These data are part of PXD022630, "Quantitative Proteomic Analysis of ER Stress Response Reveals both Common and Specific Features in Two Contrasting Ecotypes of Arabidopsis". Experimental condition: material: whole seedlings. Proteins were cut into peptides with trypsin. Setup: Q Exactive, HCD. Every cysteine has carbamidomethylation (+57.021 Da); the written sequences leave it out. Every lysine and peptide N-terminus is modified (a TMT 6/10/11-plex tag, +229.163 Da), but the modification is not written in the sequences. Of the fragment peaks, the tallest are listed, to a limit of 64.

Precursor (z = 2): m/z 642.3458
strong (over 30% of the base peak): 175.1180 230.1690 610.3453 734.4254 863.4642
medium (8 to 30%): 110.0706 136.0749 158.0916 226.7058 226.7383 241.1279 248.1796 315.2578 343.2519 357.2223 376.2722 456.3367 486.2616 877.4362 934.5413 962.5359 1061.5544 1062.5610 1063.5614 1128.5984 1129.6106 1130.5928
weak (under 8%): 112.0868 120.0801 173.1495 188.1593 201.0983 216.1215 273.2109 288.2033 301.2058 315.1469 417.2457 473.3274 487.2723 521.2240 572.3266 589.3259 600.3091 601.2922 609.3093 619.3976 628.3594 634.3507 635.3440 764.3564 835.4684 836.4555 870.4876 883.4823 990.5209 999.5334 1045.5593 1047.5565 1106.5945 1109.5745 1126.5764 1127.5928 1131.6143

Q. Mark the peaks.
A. y1 +R 175.12, b1 +I 343.25, b2 +L 456.34, b3 +Y 619.40, b4 +D 734.43, b5 +E 863.46, b6 +V 962.54, b7 +M(+15.99) 1109.57, y1-NH3 158.09, y3-CH4SO 357.22, y4-CH4SO 486.26, y5-CH4SO 601.29, y6-CH4SO 764.36, y7-CH4SO 877.44, b7-CH4SO 1045.56, a1 315.26, a5 835.47, a6 934.54, prec-CH4SO++ 610.35, int LYDE 521.22, imm R-NH3 112.09, imm Y 136.07, tag ion 230.17, y4-CH4SO iso1 487.27

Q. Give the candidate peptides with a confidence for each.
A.
#1 ILYDEVM(+15.99)R, 99%

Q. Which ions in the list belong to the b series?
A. b1, b2, b3, b4, b5, b6 and b7.

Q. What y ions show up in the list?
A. y1.